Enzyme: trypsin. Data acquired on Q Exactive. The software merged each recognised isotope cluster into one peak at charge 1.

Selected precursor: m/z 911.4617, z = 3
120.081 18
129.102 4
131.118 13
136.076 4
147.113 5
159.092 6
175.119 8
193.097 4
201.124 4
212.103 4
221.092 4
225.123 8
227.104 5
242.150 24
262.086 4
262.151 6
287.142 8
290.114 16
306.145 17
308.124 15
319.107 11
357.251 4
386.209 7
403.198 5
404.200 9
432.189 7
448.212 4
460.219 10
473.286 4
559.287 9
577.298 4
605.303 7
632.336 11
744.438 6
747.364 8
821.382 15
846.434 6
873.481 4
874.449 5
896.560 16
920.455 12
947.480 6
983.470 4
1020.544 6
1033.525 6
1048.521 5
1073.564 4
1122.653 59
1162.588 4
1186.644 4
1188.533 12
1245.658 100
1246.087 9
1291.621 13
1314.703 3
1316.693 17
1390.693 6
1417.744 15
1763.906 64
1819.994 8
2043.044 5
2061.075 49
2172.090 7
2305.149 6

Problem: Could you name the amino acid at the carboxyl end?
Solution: R (arginine).

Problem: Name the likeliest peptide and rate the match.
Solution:
1. LQWDEPSLPGSHAQLNLVDLAGSER, 99%

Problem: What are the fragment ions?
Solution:
ion	m/z
immonium W	159.092
y1	175.119
b2-NH3	225.123
b2	242.150
y4	448.212
y6	632.336
y7	747.364
y8	846.434
y10	1073.564
b22-H2O²⁺	1162.588
y11	1186.644
y12	1314.703
y17	1763.906
y20	2061.075
y21-H2O	2172.090
y22	2305.149

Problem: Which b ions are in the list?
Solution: b2.

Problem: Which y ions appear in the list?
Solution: y1, y4, y6, y7, y8, y10, y11, y12, y17, y20 and y22.

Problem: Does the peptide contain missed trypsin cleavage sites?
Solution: No site was missed.